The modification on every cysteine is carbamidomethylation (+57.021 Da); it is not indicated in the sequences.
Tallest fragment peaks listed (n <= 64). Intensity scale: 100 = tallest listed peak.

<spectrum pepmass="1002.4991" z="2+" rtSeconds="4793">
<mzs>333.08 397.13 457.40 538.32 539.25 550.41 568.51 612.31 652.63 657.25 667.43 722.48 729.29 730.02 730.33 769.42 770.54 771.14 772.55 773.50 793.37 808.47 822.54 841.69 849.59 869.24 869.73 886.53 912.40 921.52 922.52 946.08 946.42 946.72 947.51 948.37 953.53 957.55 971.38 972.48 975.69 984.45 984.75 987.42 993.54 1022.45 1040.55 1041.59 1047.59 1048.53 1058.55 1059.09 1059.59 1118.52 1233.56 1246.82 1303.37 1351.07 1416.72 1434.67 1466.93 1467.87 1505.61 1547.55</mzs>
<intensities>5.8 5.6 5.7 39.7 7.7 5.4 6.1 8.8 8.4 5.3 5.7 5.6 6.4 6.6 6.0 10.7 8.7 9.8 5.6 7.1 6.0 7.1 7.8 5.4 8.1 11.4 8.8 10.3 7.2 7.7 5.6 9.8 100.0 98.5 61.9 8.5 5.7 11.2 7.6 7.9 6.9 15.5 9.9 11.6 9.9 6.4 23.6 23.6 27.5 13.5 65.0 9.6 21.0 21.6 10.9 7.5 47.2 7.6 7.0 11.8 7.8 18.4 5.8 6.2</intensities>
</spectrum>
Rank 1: AQEQLSTQATPPTISFER
Estimated probability: 99%
Lower-ranked matches: n/a
Matched intensity: 43%
Residues whose order the peaks leave open: A1-Q4, P12-I14, S15-R18
Labelled peaks: 457.40 [b4], 538.32 [y4], 539.25 [y4 13C], 657.25 [b6], 849.59 [y7], 869.24 [b8-NH3], 886.53 [b8], 946.42 [y8], 957.55 [b9], 993.54 [p-H2O(2+)], 1040.55 [b10-H2O], 1041.59 [b10-NH3], 1047.59 [y9], 1048.53 [y9 13C], 1058.55 [b10], 1118.52 [y10], 1246.82 [y11], 1416.72 [y13-H2O], 1434.67 [y13], 1466.93 [b14]

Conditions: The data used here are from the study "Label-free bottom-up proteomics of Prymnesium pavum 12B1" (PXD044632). The sample analysed here came from Prymnesium parvum. Sample details: strain: 12B1; material: lyophilized cell pellet; extract: tryptic peptides (urea/SDS lysate). Proteolysis: trypsin. The spectra come from Orbitrap Fusion, and fragmentation was by CID. Low-resolution MS/MS; allow 0.5 m/z on fragment masses.